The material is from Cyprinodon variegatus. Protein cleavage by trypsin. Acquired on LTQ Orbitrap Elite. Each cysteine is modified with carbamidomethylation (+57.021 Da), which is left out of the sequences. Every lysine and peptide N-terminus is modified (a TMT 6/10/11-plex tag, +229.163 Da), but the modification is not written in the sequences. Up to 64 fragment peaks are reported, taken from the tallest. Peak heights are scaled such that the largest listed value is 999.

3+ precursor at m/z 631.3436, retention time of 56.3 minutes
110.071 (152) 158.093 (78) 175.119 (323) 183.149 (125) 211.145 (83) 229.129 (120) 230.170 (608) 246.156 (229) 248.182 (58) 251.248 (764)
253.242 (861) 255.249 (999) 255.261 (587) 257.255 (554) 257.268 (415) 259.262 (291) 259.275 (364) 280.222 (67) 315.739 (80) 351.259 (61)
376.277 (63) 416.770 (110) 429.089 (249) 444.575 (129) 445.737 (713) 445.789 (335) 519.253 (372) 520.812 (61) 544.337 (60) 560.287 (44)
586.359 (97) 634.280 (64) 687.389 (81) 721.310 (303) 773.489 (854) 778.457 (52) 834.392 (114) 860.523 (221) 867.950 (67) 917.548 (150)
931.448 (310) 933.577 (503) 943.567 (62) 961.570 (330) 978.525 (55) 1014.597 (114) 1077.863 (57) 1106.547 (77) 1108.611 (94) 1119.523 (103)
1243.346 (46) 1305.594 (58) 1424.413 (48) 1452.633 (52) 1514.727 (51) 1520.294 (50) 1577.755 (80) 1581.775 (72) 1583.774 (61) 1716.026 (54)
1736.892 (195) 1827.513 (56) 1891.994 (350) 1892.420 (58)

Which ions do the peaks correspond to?
175.119 = y1 +R, 246.156 = y2 +A, 519.253 = y5 +SGE, 634.280 = y6 +D, 721.310 = y7 +S, 834.392 = y8 +I, 931.448 = y9 +P, 1119.523 = y11 +ST, 1305.594 = y13 +AD, 773.489 = b3 +KAD, 860.523 = b4 +S, 961.570 = b5 +T, 586.359 = b7^2+ +PI, 687.389 = b9^2+ +SD, 158.093 = y1-NH3, 229.129 = y2-NH3, 943.567 = b5-H2O, 520.812 = b6-H2O^2+, 933.577 = a5, 230.170 = whole tag

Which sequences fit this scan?
KADSTPISDSGEAR (almost certain)